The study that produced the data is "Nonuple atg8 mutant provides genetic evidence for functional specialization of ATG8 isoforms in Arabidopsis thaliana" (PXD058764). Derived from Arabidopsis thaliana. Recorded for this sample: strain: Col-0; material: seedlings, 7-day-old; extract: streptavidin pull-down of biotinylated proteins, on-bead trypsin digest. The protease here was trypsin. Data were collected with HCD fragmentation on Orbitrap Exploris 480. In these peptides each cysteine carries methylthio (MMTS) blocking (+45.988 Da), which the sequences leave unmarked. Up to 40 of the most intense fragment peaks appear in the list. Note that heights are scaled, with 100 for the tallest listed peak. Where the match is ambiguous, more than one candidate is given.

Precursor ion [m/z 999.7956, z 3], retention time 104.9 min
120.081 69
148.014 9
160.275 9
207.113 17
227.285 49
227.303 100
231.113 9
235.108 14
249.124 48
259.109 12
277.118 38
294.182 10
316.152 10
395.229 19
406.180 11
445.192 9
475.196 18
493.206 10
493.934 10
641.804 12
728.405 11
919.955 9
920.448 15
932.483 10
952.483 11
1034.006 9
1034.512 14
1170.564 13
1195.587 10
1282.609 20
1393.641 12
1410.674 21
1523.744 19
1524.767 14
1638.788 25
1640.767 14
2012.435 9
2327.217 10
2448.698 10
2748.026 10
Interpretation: EFFSFSGEVESIDIQSNEHSAYVTFK (prob. 99%)
PTMs: none; Calculated mass: 2996.3716 Da; Error: -2.2 ppm; Bond coverage: 13 of 25; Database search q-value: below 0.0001
Fragment annotation:
120.081 → Imm-F
207.113 → internal-FS-CO
235.108 → internal-FS
249.124 → a2
259.109 → b2-H2O
277.118 → b2
294.182 → y2
316.152 → internal-VES
395.229 → y3
406.180 → b3-H2O
445.192 → internal-EVES
493.206 → b4-H2O
641.804 → y11 2+
728.405 → y6
919.955 → y16 2+
952.483 → y8
1034.006 → y18 2+
1034.512 → y18 2+ M+1
1170.564 → y21 2+
1195.587 → y10
1282.609 → y11
1393.641 → y12-NH3
1410.674 → y12
1523.744 → y13
1638.788 → y14